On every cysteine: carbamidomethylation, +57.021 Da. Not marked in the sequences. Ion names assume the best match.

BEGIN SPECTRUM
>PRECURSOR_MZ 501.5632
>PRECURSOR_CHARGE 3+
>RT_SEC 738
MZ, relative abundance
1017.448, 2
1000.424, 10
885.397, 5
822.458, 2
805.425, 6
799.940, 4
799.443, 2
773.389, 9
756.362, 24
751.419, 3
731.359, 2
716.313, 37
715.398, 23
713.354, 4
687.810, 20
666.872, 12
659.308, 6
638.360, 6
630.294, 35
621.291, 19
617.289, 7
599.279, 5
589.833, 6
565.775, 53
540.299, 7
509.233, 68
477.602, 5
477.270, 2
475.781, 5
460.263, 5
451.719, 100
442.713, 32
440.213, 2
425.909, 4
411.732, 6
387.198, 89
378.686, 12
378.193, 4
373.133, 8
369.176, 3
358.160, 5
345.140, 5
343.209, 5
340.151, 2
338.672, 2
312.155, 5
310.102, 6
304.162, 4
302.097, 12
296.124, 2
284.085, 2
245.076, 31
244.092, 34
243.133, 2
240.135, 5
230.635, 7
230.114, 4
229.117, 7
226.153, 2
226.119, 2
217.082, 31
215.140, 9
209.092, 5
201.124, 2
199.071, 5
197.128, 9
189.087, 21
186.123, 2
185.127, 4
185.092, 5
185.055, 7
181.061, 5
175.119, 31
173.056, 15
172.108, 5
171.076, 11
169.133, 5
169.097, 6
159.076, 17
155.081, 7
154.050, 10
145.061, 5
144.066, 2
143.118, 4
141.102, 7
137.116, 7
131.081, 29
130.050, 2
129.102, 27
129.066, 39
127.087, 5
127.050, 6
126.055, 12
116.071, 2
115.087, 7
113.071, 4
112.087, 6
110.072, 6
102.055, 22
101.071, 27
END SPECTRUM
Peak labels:
175.119  y1 +R
304.162  y2 +E
460.263  y3 +R
230.635  y3++
338.672  y5++ +SE
773.389  y6 +P
387.198  y6++
451.719  y7++ +E
509.233  y8++ +D
565.775  y9++ +I
630.294  y10++ +E
687.810  y11++ +D
716.313  y12++ +G
129.066  b2 +AG
244.092  b3 +D
373.133  b4 +E
659.308  y5-NH3
756.362  y6-NH3
378.193  y6-H2O++
378.686  y6-NH3++
885.397  y7-NH3
442.713  y7-H2O++
1000.424  y8-NH3
621.291  y10-H2O++
101.071  a2
345.140  a4
145.061  int. GD-CO
173.056  int. GD
185.092  int. PS
189.087  int. SE-CO
199.071  int. SE-H2O
201.124  int. ID-CO
215.140  int. EI-CO
217.082  int. SE
229.117  int. ID
243.133  int. EI
245.076  int. DE
284.085  int. GDE-H2O
302.097  int. GDE
340.151  int. DEI-H2O
358.160  int. DEI
599.279  int. PSERE
102.055  imm E
112.087  imm R-NH3
Assignment: AGDEIDEPSERER
Assignment confidence: near certain, 99%
Alternative assignments: -
Mods: none | Molecular formula: C59H95N19O27 | Explained intensity: 71% | Residues the ladder does not order: S9-E10

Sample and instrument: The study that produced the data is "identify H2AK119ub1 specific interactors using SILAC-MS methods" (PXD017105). Species: Homo sapiens. SILAC-labelled 293T nuclear extract; pull-down with biotinylated H2A or H2AK119ub1 mononucleosomes on streptavidin beads; light and heavy eluates combined, in-gel digested; nano-LC-MS/MS on Easy nLC 1000 with Q Exactive. Sample details: strain: HEK293T; material: nuclear extract pull-down; extract: mononucleosome pull-down, in-gel digest; bait: H2AK119ub1 mononucleosome and unmodified H2A mononucleosome mixed. The digestion used trypsin. MS/MS on Q Exactive, fragmentation by HCD.